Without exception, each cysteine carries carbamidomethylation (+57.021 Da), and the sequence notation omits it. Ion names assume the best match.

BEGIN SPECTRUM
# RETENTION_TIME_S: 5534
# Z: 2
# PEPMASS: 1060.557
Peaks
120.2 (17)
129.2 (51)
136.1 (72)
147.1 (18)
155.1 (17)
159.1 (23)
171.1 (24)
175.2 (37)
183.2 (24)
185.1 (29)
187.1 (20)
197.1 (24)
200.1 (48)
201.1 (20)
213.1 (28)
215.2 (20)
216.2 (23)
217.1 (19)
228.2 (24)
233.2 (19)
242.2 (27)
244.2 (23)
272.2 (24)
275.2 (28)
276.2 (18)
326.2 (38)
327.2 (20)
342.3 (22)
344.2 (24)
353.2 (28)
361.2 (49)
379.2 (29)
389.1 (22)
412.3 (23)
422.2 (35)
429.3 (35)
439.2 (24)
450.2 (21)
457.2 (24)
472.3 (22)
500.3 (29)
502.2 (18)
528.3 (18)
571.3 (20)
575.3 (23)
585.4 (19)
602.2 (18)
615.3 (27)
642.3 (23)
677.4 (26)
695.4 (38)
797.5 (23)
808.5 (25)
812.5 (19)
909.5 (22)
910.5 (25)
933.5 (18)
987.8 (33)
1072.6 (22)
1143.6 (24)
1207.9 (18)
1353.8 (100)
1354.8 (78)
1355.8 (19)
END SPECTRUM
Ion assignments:
Imm-F 120.2
y1-H2O 129.2
y1 147.1
b2-H2O 233.2
y2 275.2
b3-H2O 361.2
b3 379.2
y3 or a4 422.2
b4 450.2
b6-H2O 602.2
y6-H2O or y12++ 677.4
y6 695.4
y7 808.5
y8 909.5
b18++ 987.8
y9 1072.6
y10 1143.6
y12 1353.8
y12 13C 1354.8
Rank 1: YSQAGLFPIAYTIGTDFKK
Certainty: firm, 99%
Modified residues: none | Calculated monoisotopic mass: 2119.0990 Da | Matched intensity: 37% | Backbone bonds with an ion: 10 of 18 | Source protein: Nitroreductase (MSMEI_1596, I7G631) | Residues: 180-198 | Taxon: Mycolicibacterium smegmatis | Observed mass: 2119.099 Da | Residues the ladder does not order: Y1-Q3, G5-F7, P8-I9, G14-F17

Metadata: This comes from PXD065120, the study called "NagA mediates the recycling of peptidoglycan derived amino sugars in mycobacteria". Sample organism: Mycolicibacterium smegmatis. Sample conditions: material: whole cells; medium: Middlebrook 7H9; time: mid-exponential phase (OD600 0.8); genotype: nagA deletion mutant. Digestion of the proteins employed trypsin. Which instrument? Orbitrap Fusion. Fragment tolerance: 0.5 m/z.